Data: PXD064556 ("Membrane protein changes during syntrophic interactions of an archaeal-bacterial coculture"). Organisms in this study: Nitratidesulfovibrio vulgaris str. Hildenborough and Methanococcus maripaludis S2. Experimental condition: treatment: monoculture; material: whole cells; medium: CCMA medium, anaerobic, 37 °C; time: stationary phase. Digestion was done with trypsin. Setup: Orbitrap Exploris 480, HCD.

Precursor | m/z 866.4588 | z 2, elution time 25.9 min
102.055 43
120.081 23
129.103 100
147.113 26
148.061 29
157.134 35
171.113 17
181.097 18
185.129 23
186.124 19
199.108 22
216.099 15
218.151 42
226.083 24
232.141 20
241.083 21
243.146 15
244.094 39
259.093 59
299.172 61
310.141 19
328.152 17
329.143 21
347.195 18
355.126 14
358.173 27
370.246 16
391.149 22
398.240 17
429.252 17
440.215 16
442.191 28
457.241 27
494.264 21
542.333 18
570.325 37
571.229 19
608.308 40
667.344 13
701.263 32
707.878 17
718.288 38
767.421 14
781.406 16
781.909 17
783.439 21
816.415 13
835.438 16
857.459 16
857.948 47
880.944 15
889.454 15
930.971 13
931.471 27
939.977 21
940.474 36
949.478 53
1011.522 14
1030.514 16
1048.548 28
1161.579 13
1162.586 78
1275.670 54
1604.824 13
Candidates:
  KNDVINVNNINFEAK: confident, 99%
Calculated monoisotopic mass: 1730.8951 Da | Explained intensity: 48% | Cleavages seen: 13 of 14 | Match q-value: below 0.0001 | Source protein: DNA topoisomerase 1 (topA, Q6LYN4) | Residues: 446-460 | Species: Methanococcus maripaludis
Peak annotations: 102.055 -> Imm-E, 120.081 -> Imm-F, 129.103 -> y1-H2O, 147.113 -> y1, 218.151 -> y2, 243.146 -> b2, 347.195 -> y3, 358.173 -> b3, 440.215 -> b4-NH3, 457.241 -> b4, 494.264 -> y4, 542.333 -> a5, 570.325 -> b5, 608.308 -> y5, 667.344 -> b6-NH3, 783.439 -> b7, 835.438 -> y7, 857.459 -> prec-H2O++, 857.948 -> prec-NH3++, 931.471 -> y8-H2O, 949.478 -> y8, 1011.522 -> b9, 1048.548 -> y9, 1162.586 -> y10, 1275.670 -> y11
Probably co-isolated: ALNVGKKEIMAEEFSETPTENEE, 3+, precursor 865.74. Ions: 148.061 -> y1, 185.129 -> b2, 299.172 -> b3, 391.149 -> y3, 398.240 -> b4, 718.288 -> y6